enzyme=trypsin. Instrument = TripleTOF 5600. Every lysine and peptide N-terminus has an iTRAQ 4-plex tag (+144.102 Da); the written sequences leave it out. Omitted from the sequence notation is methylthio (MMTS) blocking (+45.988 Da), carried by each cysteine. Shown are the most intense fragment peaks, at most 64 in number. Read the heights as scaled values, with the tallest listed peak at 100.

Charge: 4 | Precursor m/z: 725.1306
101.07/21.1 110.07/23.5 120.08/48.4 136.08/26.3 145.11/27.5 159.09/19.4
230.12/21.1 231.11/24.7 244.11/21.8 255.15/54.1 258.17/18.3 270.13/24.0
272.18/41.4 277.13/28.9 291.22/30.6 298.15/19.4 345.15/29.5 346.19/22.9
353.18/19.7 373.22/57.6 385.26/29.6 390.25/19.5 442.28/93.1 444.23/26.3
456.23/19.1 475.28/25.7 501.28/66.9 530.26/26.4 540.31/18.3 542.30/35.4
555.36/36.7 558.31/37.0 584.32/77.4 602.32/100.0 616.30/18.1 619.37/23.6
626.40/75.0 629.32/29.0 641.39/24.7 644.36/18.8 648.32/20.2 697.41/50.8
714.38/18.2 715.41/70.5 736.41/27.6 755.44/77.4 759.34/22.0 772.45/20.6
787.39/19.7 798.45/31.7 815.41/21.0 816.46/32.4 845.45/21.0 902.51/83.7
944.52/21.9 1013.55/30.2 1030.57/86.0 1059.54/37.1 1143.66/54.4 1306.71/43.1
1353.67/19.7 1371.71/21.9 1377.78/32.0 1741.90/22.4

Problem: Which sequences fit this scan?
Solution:
1. IDQTLTQDATGTMAYLQFEALGLPR (0.99)

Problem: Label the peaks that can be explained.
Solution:
m/z 602.32: b4
m/z 442.28: y4
m/z 1030.57: y9
m/z 902.51: y8
m/z 584.32: b4-H2O
m/z 755.44: y7
m/z 626.40: y6
m/z 715.41: b5
m/z 501.28: b3
m/z 373.22: b2
m/z 1143.66: y10
m/z 255.15: y2-NH3
m/z 697.41: b5-H2O
m/z 120.08: imm F
m/z 1306.71: y11
m/z 1059.54: b8
m/z 555.36: y5
m/z 816.46: b6
m/z 1377.78: y12
m/z 798.45: b6-H2O
m/z 1013.55: y9-NH3
m/z 385.26: y3
m/z 145.11: whole tag
m/z 136.08: imm Y
m/z 944.52: b7
m/z 1371.71: b12-H2O

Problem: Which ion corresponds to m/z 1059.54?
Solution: The identity of the m/z 1059.54 peak is b8: the first 8 residues (IDQTLTQD), charge 1+.